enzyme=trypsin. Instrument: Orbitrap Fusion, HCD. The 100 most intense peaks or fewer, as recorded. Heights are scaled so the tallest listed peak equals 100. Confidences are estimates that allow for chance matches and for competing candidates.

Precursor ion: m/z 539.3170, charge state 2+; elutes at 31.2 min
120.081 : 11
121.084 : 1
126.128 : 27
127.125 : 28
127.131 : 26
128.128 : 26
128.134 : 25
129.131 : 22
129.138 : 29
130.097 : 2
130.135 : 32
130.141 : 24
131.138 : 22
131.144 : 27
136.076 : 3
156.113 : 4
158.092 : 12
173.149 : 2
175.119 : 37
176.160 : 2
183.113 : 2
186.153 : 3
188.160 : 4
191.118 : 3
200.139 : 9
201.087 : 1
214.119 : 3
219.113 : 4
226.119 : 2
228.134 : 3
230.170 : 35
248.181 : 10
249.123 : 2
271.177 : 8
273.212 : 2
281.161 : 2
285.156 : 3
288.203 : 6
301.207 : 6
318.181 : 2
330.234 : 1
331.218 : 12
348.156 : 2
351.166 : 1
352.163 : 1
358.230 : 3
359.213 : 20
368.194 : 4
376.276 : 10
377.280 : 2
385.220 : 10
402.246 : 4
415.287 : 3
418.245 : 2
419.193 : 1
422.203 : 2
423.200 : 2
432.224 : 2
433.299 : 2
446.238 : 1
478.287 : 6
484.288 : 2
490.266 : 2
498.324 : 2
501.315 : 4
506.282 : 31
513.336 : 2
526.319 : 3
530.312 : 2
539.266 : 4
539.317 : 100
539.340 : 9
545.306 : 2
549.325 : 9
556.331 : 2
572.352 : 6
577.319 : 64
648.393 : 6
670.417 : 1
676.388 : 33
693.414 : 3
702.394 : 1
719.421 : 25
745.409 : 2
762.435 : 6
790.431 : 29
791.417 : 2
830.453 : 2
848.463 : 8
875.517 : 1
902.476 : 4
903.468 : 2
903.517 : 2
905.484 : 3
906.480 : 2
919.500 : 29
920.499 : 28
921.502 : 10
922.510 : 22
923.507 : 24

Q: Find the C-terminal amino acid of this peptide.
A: That is arginine (R).

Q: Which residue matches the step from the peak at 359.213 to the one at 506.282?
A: For a gap of 147.069, the match is phenylalanine (F), with residue mass 147.068.

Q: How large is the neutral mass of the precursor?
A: Neutral mass: 1076.619 Da; formula: (m/z − 1.00728) × 2.

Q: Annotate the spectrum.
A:
- y1, 175.119
- y2, 288.203
- y3, 402.246
- y4, 501.315
- y5, 572.352
- y6, 719.421
- b1, 359.213
- b2, 506.282
- b3, 577.319
- b4, 676.388
- b5, 790.431
- b6, 903.517
- y1-NH3, 158.092
- y2-NH3, 271.177
- y3-NH3, 385.220
- y4-NH3, 484.288
- y6-NH3, 702.394
- a1, 331.218
- a2, 478.287
- a3, 549.325
- a4, 648.393
- a5, 762.435
- a6, 875.517
- p-H2O 2+, 530.312
- p 2+, 539.317
- int FA-CO, 191.118
- int NL-CO, 200.139
- int VN, 214.119
- int FA, 219.113
- int NL, 228.134
- int AVN, 285.156
- int FAV, 318.181
- int FAVN, 432.224
- immonium F, 120.081
- cleaved tag, 230.170
- reporter ion, 126.128
- reporter ion, 127.125
- reporter ion, 127.131
- reporter ion, 128.128
- reporter ion, 128.134
- reporter ion, 129.131
- reporter ion, 129.138
- reporter ion, 130.135
- reporter ion, 130.141
- reporter ion, 131.138
- reporter ion, 131.144
- immonium F isotope, 121.084

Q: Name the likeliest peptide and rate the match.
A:
* (tmt)-EFAVNLR (99%)

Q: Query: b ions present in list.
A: b1, b2, b3, b4, b5 and b6.